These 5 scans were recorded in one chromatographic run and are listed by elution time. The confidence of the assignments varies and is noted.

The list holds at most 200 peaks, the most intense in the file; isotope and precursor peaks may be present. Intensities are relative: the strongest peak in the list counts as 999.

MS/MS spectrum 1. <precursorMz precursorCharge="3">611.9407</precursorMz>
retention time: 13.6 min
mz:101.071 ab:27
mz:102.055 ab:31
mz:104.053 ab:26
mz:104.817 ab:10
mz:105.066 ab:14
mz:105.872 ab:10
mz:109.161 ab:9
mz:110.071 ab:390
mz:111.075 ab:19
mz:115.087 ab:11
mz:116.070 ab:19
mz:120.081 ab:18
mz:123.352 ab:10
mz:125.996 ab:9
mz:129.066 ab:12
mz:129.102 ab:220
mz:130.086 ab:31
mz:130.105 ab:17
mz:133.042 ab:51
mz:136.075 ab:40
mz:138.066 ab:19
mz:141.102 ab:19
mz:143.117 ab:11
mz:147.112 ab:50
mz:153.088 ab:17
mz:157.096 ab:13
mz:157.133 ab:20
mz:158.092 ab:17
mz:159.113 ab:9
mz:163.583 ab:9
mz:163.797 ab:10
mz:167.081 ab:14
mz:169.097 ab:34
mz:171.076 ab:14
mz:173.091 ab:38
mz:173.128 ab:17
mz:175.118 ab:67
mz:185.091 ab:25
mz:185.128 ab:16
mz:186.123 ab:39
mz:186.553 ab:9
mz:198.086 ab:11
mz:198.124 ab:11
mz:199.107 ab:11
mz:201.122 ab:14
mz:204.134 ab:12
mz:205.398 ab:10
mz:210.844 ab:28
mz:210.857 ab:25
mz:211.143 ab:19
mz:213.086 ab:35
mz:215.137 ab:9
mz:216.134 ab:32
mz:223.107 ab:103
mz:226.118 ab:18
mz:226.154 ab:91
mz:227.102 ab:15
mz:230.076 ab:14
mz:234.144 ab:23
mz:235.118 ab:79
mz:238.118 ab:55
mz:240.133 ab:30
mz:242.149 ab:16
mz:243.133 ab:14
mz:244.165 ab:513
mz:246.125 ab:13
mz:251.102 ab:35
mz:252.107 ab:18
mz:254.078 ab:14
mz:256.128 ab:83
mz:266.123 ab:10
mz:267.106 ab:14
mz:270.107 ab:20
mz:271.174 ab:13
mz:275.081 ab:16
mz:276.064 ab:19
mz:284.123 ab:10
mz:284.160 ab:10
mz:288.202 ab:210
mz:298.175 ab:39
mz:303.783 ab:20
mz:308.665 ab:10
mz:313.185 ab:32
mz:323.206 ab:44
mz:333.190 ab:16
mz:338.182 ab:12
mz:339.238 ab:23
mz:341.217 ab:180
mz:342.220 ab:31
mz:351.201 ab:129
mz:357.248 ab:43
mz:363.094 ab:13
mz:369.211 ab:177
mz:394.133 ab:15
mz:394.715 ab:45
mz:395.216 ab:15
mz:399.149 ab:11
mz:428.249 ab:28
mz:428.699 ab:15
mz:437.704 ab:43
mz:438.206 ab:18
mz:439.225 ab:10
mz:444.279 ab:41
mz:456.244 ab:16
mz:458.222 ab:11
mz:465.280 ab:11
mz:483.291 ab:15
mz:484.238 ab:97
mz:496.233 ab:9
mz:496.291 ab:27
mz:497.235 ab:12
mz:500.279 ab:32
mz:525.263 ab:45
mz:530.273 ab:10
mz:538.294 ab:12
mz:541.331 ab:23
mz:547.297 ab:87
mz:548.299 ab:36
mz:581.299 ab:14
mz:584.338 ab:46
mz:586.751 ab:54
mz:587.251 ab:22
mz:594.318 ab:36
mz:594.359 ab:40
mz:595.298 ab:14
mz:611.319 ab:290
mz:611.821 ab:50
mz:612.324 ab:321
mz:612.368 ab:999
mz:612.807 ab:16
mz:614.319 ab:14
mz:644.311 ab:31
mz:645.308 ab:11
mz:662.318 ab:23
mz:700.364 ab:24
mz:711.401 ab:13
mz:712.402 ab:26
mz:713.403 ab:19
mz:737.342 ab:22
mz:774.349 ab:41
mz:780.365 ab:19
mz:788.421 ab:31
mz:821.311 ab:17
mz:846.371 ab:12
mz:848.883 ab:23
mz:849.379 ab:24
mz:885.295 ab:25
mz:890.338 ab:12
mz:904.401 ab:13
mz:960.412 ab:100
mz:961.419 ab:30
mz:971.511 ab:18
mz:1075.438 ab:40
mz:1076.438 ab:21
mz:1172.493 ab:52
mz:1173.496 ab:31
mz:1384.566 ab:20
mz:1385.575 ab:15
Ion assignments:
  175.118 y1 +R
  288.202 y2 +L
  500.279 y4 +PD
  614.319 y5 +N
  774.349 y6 +C(cam)
  960.412 y8 +GE
  1075.438 y9 +N(deam)
  1172.493 y10 +P
  586.751 y10 2+
  1384.566 y12 +PD
  848.883 y15 2+ +PSK
  235.118 b2 +HP
  547.297 b5 +SKP
  662.318 b6 +D
  437.704 b8 2+ +PN(deam)
  158.092 y1-NH3
  271.174 y2-NH3
  530.273 b5-NH3
  644.311 b6-H2O
  428.699 b8-H2O 2+
  270.107 internal-PN(deam)G
  313.185 internal-PSK
  399.149 internal-PN(deam)GE
  525.263 internal-PSKPD
  102.055 immonium E
  110.071 immonium H
  133.042 immonium C(cam)
  111.075 immonium H iso1
  438.206 b8 2+ iso1
  548.299 b5 iso1
  587.251 y10 2+ iso1
  645.308 b6-H2O iso1
  849.379 y15 2+ iso1
  961.419 y8 iso1
  1076.438 y9 iso1
  1173.496 y10 iso1
  1385.575 y12 iso1
Putative peptide: HPSKPDPN(deam)GEC(cam)NPDLR
Probability: 0.99
PTMs: deamidation on N8 and carbamidomethylation on C11 | Share of listed intensity explained: 25% | Cleavages seen: 12 of 15 | Measured neutral mass: 1832.800 Da | Order not shown by the fragments: S3-K4, G9-E10, P13-D14

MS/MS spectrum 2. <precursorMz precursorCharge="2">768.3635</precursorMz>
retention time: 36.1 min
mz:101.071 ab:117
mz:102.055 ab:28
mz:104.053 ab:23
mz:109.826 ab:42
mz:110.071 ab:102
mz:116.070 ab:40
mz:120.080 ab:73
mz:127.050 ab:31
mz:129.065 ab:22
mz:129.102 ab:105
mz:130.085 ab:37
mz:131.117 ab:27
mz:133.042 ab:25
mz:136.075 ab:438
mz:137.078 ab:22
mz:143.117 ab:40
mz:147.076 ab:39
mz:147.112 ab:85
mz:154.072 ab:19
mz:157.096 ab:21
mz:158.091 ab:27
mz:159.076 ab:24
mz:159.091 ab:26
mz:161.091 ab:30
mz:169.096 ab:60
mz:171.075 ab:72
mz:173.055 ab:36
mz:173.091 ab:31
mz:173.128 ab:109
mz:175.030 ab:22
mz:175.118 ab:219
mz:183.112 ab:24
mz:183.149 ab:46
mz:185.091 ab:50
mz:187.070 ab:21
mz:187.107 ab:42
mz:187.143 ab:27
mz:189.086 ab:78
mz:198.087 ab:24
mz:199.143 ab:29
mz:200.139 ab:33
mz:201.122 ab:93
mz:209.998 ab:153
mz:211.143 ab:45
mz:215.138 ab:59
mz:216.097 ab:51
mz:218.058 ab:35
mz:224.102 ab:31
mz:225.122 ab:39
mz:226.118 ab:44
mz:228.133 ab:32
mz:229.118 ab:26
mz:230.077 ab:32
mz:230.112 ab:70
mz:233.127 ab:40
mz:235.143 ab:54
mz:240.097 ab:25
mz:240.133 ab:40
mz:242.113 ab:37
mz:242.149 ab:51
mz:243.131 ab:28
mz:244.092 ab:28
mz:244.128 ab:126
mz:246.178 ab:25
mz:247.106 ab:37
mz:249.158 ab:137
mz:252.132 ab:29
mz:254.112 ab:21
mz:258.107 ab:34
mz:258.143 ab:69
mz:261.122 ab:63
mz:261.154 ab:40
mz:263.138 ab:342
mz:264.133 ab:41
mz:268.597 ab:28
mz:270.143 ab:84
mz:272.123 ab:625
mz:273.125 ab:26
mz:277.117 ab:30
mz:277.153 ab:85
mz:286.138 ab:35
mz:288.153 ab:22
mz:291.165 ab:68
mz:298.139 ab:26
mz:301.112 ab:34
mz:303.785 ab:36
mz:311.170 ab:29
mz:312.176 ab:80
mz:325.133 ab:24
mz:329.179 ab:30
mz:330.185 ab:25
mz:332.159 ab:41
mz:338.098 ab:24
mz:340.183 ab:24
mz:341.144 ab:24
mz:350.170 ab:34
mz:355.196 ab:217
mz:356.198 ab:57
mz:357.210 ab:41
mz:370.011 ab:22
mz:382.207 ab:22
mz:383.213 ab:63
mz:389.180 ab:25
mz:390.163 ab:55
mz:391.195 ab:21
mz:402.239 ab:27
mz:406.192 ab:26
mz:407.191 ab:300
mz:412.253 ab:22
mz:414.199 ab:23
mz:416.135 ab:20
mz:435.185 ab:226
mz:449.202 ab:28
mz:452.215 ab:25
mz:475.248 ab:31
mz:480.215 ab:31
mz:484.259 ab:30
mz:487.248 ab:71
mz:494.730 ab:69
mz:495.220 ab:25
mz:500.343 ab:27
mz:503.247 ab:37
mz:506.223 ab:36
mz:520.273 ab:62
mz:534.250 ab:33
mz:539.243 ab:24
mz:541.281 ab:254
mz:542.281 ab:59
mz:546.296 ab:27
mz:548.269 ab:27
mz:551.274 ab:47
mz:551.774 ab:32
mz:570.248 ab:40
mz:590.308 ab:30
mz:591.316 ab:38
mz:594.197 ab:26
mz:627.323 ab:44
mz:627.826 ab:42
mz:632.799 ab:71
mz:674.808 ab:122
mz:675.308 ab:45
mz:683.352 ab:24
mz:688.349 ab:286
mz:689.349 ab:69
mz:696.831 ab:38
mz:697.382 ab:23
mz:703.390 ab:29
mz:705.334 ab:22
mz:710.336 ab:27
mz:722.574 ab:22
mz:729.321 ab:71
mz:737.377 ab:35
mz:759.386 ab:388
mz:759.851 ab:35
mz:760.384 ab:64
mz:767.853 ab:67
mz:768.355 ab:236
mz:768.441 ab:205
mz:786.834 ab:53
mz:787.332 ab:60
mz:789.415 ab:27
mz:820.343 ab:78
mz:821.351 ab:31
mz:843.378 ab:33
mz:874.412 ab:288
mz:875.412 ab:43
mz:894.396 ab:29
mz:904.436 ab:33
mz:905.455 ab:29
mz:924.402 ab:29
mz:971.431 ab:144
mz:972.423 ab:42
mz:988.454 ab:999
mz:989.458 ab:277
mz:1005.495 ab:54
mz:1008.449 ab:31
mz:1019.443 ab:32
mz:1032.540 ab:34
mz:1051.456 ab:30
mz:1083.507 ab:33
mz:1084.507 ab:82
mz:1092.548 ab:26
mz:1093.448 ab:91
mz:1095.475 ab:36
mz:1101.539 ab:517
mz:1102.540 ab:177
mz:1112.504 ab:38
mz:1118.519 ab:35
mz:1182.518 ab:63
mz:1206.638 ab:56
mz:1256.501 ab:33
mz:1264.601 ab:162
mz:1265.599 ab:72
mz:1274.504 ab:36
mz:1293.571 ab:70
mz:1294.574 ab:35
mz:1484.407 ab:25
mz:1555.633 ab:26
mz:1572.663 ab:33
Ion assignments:
  175.118 y1 +R
  312.176 y2 +H
  383.213 y3 +A
  484.259 y4 +T
  541.281 y5 +G
  688.349 y6 +F
  759.386 y7 +A
  874.412 y8 +D
  988.454 y9 +N
  494.730 y9 2+
  1101.539 y10 +I
  551.274 y10 2+
  1264.601 y11 +Y
  632.799 y11 2+
  173.055 b2 +GD
  272.123 b3 +V
  435.185 b4 +Y
  548.269 b5 +I
  158.091 y1-NH3
  971.431 y9-NH3
  1084.507 y10-NH3
  254.112 b3-H2O
  244.128 a3
  407.191 a4
  520.273 a5
  759.851 precursor-NH3 2+
  159.076 internal-GT
  173.091 internal-TA
  187.070 internal-DA
  200.139 internal-IN-CO
  228.133 internal-IN
  230.077 internal-ND
  230.112 internal-GTA
  235.143 internal-VY-CO
  249.158 internal-YI-CO
  263.138 internal-VY
  277.153 internal-YI
  301.112 internal-NDA
  391.195 internal-YIN
  414.199 internal-INDA
  506.223 internal-YIND
  110.071 immonium H
  120.080 immonium F
  136.075 immonium Y
  137.078 immonium Y iso1
  273.125 b3 iso1
  542.281 y5 iso1
  551.774 y10 2+ iso1
  689.349 y6 iso1
  760.384 y7 iso1
  875.412 y8 iso1
  989.458 y9 iso1
  1102.540 y10 iso1
  1265.599 y11 iso1
Putative peptide: GDVYINDAFGTAHR
Probability: 0.99
PTMs: none | Share of listed intensity explained: 54% | Cleavages seen: 12 of 13 | Measured neutral mass: 1534.712 Da | Order not shown by the fragments: G1-D2

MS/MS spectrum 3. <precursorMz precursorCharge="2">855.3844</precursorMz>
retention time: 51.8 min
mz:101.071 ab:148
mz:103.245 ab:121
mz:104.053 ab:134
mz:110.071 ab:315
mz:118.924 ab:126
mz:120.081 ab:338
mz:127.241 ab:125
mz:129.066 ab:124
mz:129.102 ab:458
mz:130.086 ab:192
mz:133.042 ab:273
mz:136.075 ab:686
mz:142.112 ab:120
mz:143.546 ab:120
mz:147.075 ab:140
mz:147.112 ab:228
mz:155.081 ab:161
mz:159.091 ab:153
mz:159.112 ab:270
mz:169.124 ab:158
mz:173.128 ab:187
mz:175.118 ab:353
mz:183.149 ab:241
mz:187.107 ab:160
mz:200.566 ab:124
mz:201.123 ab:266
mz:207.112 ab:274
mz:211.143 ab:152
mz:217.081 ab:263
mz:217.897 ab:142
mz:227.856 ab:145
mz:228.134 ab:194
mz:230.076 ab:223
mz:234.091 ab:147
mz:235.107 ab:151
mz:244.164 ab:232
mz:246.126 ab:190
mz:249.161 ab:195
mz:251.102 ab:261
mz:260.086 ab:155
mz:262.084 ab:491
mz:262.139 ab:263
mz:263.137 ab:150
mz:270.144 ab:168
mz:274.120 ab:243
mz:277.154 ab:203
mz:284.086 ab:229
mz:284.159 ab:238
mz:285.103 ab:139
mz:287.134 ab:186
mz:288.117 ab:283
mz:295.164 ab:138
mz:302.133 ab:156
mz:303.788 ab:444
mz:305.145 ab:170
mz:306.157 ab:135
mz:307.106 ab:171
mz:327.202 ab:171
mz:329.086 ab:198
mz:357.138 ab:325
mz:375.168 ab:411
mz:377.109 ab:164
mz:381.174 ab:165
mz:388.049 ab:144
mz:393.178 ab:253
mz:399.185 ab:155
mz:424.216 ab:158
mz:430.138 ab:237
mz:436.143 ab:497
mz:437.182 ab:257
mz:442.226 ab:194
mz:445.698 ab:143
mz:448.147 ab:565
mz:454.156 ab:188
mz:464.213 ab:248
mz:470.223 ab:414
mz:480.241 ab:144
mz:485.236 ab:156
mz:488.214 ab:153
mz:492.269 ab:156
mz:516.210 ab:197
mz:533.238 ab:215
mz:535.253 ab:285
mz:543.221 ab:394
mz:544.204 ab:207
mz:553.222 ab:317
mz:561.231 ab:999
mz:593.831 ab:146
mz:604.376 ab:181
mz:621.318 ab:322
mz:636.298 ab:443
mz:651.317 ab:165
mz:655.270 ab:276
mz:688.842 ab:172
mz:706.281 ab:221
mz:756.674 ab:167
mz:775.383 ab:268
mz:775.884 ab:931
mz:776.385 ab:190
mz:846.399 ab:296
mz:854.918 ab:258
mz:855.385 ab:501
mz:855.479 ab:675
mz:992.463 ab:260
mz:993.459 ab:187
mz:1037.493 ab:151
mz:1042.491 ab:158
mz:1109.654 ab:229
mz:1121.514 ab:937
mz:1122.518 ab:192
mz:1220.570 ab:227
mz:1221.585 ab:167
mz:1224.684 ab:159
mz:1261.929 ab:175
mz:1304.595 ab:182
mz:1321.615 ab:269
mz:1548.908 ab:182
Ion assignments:
  147.112 y1 +K
  262.139 y2 +D
  393.178 y3 +M
  464.213 y4 +A
  535.253 y5 +A
  636.298 y6 +T
  992.463 y9 +EQV
  1121.514 y10 +E
  1220.570 y11 +V
  1321.615 y12 +T
  129.102 y1-H2O
  130.086 y1-NH3
  375.168 y3-H2O
  846.399 y8-NH3
  488.214 y9-NH3 2+
  1304.595 y12-NH3
  284.086 b3-H2O
  217.081 a2
  101.071 immonium Q
  104.053 immonium M
  993.459 y9 iso1
  1122.518 y10 iso1
Putative peptide: EN(deam)GSTVEEQVTAAMDK
Probability: 0.80
Alternative assignments: ENGSTVEEQVTAAMDK at M+1 [0.10]
Measured neutral mass: 1708.754 Da

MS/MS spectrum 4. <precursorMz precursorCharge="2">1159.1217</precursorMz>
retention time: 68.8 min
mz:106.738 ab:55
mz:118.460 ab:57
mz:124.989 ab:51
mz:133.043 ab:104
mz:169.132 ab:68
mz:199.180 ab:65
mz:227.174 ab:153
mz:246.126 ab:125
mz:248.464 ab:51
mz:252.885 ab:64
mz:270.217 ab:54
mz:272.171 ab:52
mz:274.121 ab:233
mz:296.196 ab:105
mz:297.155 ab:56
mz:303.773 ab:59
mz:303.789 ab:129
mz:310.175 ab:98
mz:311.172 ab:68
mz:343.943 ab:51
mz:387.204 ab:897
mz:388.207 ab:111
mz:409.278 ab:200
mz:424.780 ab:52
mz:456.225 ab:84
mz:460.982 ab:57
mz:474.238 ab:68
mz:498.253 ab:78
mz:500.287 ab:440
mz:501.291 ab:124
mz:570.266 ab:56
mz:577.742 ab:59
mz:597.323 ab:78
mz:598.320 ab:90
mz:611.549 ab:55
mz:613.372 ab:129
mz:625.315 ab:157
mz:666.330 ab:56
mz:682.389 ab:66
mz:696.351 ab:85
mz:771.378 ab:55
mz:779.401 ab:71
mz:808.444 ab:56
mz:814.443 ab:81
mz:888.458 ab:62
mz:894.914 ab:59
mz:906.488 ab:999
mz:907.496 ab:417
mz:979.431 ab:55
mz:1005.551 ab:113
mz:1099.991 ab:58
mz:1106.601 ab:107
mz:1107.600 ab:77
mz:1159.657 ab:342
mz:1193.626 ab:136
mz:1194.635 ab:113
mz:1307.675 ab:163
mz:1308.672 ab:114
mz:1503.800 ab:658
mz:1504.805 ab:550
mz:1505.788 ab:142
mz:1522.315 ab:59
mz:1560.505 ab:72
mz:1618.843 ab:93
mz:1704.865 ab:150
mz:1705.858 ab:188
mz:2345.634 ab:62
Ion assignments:
  310.175 y2 +YK
  625.315 y5 +SEV
  696.351 y6 +A
  906.488 y8 +PI
  1005.551 y9 +V
  1106.601 y10 +T
  1193.626 y11 +S
  597.323 y11 2+
  1307.675 y12 +N
  1503.800 y14 +PV
  1704.865 y16 +SN
  227.174 b2 +II
  387.204 b3 +C(cam)
  500.287 b4 +I
  613.372 b5 +I
  814.443 b7 +SN
  682.389 b6-H2O
  199.180 a2
  246.126 internal-IC(cam)-CO
  274.121 internal-IC(cam)
  311.172 internal-NPV
  474.238 internal-C(cam)IIS
  498.253 internal-PIASE
  598.320 internal-PVNSTV
  133.043 immonium C(cam)
  388.207 b3 iso1
  501.291 b4 iso1
  907.496 y8 iso1
  1107.600 y10 iso1
  1194.635 y11 iso1
  1308.672 y12 iso1
  1504.805 y14 iso1
  1705.858 y16 iso1
Putative peptide: IIC(cam)IISNPVNSTVPIASEVYK
Probability: 0.99
PTMs: carbamidomethylation on C3 | Share of listed intensity explained: 73% | Cleavages seen: 13 of 20 | Measured neutral mass: 2316.229 Da | Order not shown by the fragments: S6-N7, P8-V9, P14-I15, S17-V19, Y20-K21

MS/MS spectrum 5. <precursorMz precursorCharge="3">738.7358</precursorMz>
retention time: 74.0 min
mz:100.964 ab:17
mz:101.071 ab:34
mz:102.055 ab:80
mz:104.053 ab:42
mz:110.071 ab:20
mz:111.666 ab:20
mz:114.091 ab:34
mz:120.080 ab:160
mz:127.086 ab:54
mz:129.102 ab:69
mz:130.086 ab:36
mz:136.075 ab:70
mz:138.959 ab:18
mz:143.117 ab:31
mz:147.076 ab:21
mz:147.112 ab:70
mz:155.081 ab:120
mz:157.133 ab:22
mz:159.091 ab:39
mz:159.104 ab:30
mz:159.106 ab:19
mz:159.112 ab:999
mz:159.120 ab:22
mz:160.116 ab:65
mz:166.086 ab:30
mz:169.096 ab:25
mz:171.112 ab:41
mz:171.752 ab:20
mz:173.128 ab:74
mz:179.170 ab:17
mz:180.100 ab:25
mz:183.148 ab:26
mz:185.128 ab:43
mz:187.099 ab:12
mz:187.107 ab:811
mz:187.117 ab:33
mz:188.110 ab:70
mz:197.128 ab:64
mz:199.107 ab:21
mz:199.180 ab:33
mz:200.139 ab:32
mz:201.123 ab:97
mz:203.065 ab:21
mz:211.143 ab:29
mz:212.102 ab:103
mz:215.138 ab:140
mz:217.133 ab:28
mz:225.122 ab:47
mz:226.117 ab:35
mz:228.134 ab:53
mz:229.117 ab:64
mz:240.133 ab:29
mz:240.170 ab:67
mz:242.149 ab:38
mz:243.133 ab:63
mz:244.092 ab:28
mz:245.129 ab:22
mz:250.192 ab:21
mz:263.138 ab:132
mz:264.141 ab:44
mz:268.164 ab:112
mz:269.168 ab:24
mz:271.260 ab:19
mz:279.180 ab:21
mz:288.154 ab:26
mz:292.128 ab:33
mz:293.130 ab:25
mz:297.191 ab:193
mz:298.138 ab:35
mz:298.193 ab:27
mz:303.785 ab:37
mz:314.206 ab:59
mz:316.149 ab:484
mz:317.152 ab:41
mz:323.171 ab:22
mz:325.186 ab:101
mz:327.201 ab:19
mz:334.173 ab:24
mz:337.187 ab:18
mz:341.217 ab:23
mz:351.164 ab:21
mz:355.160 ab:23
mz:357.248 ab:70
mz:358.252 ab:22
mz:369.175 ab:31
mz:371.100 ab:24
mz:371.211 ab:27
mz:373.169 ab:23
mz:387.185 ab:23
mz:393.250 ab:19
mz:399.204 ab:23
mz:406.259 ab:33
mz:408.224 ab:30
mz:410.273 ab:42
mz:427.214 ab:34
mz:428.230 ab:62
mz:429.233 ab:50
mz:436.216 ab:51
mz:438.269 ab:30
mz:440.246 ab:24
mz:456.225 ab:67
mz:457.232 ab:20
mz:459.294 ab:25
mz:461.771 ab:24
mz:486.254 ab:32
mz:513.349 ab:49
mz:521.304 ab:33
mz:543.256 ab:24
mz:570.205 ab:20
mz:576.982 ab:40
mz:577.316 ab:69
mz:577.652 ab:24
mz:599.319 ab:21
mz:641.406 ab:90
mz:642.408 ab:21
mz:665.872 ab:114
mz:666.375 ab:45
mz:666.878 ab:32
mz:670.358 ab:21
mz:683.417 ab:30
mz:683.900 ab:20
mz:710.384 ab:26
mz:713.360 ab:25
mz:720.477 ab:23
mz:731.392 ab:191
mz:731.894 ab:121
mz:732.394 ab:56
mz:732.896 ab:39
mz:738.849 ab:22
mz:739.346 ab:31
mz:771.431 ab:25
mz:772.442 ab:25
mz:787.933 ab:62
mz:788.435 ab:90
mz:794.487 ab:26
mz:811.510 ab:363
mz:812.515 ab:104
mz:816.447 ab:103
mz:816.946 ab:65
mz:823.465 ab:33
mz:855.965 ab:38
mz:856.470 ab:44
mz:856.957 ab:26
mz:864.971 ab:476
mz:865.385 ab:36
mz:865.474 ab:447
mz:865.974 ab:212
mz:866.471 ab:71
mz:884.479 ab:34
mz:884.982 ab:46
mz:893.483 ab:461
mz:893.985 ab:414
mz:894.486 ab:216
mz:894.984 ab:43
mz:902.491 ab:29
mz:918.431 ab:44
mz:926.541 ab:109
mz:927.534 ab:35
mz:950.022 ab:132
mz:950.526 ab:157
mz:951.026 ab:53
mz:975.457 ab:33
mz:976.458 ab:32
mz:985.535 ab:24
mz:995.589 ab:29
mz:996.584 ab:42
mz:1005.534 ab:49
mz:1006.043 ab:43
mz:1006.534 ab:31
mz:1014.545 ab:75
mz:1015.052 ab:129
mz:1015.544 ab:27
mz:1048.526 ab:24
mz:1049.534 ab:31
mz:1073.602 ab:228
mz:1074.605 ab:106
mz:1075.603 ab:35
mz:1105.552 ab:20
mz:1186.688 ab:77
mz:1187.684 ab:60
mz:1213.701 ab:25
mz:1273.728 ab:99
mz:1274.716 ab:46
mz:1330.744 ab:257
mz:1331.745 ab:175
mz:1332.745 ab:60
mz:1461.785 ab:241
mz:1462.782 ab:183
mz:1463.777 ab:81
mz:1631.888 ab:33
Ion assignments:
  147.112 y1 +K
  357.248 y3 +PL
  513.349 y4 +R
  641.406 y5 +Q
  811.510 y7 +GI
  406.259 y7 2+
  926.541 y8 +D
  1073.602 y9 +F
  1186.688 y10 +I
  1273.728 y11 +S
  1330.744 y12 +G
  665.872 y12 2+
  1461.785 y13 +M
  731.392 y13 2+
  787.933 y14 2+ +I
  1631.888 y15 +G
  816.447 y15 2+
  864.971 y16 2+ +P
  893.483 y17 2+ +G
  950.022 y18 2+ +L
  1014.545 y19 2+ +E
  187.107 b2 +SV
  316.149 b3 +E
  486.254 b5 +LG
  129.102 y1-H2O
  130.086 y1-NH3
  794.487 y7-NH3
  855.965 y16-H2O 2+
  884.479 y17-H2O 2+
  1005.534 y19-H2O 2+
  169.096 b2-H2O
  298.138 b3-H2O
  159.112 a2
  288.154 a3
  127.086 internal-GP-CO
  143.117 internal-LG-CO
  155.081 internal-GP
  171.112 internal-LG
  173.128 internal-SI-CO
  183.148 internal-PL-CO
  201.123 internal-SI
  211.143 internal-PL
  212.102 internal-GPG
  215.138 internal-EL-CO
  225.122 internal-EL-H2O
  229.117 internal-VE
  242.149 internal-IQ
  243.133 internal-EL
  245.129 internal-IM
  268.164 internal-LGP
  325.186 internal-LGPG
  399.204 internal-PGIM
  456.225 internal-PGIMG
  543.256 internal-PGIMGS
  101.071 immonium Q
  102.055 immonium E
  104.053 immonium M
  120.080 immonium F
  160.116 a2 iso1
  188.110 b2 iso1
  269.168 internal-LGP iso1
  317.152 b3 iso1
  358.252 y3 iso1
  457.232 internal-PGIMG iso1
  642.408 y5 iso1
  666.375 y12 2+ iso1
  666.878 y12 2+ iso2
  731.894 y13 2+ iso1
  732.394 y13 2+ iso2
  732.896 y13 2+ iso3
  788.435 y14 2+ iso1
  812.515 y7 iso1
  816.946 y15 2+ iso1
  856.470 y16-H2O 2+ iso1
  865.474 y16 2+ iso1
  865.974 y16 2+ iso2
  866.471 y16 2+ iso3
  884.982 y17-H2O 2+ iso1
  893.985 y17 2+ iso1
  894.486 y17 2+ iso2
  894.984 y17 2+ iso3
  950.526 y18 2+ iso1
  951.026 y18 2+ iso2
  1006.043 y19-H2O 2+ iso1
  1015.052 y19 2+ iso1
  1015.544 y19 2+ iso2
  1074.605 y9 iso1
  1075.603 y9 iso2
  1187.684 y10 iso1
  1331.745 y12 iso1
  1332.745 y12 iso2
  1462.782 y13 iso1
  1463.777 y13 iso2
Putative peptide: SVELGPGIMGSIFDGIQRPLK
Probability: 0.99
PTMs: none | Share of listed intensity explained: 77% | Cleavages seen: 17 of 20 | Measured neutral mass: 2213.186 Da | Order not shown by the fragments: S1-V2, G15-I16, P19-L20

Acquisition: Sample: Actinia fragacea. The proteins underwent trypsin digestion. These are HCD spectra acquired on Q Exactive HF.